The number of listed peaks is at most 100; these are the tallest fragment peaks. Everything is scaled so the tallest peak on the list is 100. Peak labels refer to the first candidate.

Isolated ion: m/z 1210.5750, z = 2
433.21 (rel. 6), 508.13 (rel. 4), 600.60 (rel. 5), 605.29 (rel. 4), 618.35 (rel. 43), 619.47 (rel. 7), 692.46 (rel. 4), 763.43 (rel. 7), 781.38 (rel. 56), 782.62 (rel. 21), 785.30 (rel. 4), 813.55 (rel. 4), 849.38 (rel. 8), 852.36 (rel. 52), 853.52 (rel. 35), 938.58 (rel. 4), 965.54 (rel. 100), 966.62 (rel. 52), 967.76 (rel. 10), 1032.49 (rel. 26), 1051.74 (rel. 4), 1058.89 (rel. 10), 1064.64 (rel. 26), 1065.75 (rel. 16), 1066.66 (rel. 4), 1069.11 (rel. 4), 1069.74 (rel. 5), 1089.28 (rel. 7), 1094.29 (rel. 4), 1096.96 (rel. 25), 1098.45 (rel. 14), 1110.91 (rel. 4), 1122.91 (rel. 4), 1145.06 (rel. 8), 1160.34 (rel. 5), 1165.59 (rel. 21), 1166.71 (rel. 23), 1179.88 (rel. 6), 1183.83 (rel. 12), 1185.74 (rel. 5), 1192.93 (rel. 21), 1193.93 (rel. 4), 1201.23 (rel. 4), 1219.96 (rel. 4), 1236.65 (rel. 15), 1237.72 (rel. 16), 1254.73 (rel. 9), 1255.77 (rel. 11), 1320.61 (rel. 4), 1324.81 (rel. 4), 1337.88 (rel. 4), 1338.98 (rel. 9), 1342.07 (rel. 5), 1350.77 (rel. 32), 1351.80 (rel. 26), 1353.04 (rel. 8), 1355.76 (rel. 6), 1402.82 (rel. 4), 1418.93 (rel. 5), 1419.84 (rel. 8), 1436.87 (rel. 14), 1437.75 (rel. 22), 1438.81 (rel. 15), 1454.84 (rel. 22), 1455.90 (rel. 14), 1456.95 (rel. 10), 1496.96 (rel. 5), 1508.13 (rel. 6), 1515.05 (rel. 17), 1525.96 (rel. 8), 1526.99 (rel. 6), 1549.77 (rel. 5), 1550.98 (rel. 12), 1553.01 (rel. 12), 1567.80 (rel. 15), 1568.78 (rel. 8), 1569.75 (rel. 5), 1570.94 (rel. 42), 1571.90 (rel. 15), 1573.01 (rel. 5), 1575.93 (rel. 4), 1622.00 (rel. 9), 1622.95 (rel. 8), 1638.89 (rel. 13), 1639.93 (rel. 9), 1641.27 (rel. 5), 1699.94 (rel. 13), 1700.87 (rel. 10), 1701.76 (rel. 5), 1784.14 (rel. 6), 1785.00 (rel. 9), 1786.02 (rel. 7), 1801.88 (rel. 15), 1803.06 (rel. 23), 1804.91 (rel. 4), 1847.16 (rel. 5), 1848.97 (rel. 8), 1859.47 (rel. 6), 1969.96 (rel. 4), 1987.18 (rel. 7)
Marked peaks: y10 at 965.54; y8 at 781.38; y10 iso1 at 966.62; y9 at 852.36; y7 at 618.35; y16 at 1570.94; y9 iso1 at 853.52; y14 at 1350.77; y11 at 1064.64; y20++ at 1032.49; y14 iso1 at 1351.80; y21++ at 1096.96; b13-NH3 at 1437.75; y12 or b10-H2O at 1165.59; y11 iso1 at 1065.75; y13 at 1236.65; b16 at 1801.88; y16 iso1 at 1571.90; b13-NH3 iso1 at 1438.81; b14 at 1567.80; b15 at 1638.89; y17 at 1699.94; y17 iso1 at 1700.87; b15 iso1 at 1639.93; b14 iso1 at 1568.78; b7 at 849.38; y7 iso1 at 619.47; y8-H2O at 763.43; b12 at 1355.76; y5 at 433.21; b14-H2O at 1549.77; precursor-H2O++ at 1201.23; a6 at 692.46; b18-NH3 at 1969.96
Best match: LIEGC[+57.0215]FEGYNATVLAYGQTGAGK via the M+1 peak - 90%
Modifications: carbamidomethylation on C5
Chemical formula: C107H163N27O35S
Calculated mass: 2418.1526 Da
Explained intensity: 59%
Bond coverage: 12 of 22
From protein: Kinesin-like protein KIF21B (Kif21b, Q9QXL1)
Protein's organism: Mus musculus
Observed mass: 2419.135 Da (M+1 peak)

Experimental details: The sample was taken from Mus musculus. Recorded for this sample: material: brain cortex; time: embryonic day 18. Proteolysis was carried out with trypsin. Instrument used: Orbitrap Exploris 480. Fragmentation used: CID. MS2 resolution: low (0.5 m/z tolerance).